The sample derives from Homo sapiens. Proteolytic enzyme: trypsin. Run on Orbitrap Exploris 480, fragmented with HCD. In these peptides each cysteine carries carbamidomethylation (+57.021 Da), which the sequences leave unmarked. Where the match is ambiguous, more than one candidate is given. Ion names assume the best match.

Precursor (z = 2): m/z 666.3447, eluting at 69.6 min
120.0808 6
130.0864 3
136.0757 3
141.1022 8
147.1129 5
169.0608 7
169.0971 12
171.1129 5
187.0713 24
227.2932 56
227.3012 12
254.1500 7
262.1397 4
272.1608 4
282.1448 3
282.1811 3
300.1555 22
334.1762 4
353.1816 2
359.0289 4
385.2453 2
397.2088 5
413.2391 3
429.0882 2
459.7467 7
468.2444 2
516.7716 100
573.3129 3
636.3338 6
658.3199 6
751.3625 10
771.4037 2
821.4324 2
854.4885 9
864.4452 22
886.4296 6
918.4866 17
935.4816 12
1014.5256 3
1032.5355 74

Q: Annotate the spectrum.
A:
147.1129	y1
262.1397	y2
636.3338	y5
751.3625	y6
864.4452	y7
935.4816	y8
1032.5355	y9
516.7716	y9++
573.3129	y10++
187.0713	b2
300.1555	b3
397.2088	b4
468.2444	b5
130.0864	y1-NH3
1014.5256	y9-H2O
169.0608	b2-H2O
282.1448	b3-H2O
272.1608	a3
141.1022	PA-CO internal
169.0971	PA internal
171.1129	GI internal
282.1811	IPA internal
658.3199	PALDNF internal
120.0808	immonium F

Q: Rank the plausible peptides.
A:
  EGIPALDNFLDK (99%)